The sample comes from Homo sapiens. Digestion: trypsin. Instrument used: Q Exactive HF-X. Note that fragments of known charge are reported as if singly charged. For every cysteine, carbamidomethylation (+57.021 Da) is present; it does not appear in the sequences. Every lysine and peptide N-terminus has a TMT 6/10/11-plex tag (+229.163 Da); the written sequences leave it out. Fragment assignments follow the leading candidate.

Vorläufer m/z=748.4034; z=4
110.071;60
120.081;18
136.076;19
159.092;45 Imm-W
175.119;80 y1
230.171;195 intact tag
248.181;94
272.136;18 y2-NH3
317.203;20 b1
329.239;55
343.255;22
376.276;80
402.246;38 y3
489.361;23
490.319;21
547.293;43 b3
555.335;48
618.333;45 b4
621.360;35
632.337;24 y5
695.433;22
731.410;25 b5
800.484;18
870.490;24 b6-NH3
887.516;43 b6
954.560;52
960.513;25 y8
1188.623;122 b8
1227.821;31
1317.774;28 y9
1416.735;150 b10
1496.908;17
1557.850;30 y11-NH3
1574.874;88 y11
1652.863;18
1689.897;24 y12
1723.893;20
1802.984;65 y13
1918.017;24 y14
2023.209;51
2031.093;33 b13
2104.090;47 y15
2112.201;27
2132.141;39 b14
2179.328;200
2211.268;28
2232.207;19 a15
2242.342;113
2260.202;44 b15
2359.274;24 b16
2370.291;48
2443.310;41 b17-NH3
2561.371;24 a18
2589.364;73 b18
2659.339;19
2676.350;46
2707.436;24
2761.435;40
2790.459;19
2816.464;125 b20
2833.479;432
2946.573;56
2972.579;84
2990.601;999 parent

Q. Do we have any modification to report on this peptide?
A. No, none.

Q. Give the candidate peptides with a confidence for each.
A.
1. STEALRWDLDQEKTQVTELNR, 99%

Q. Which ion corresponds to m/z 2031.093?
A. That peak, m/z 2031.093, is b13: the first 13 residues (STEALRWDLDQEK), charge 1+.

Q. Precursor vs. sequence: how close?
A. The expected m/z is 748.4041, making the error -1.0 ppm.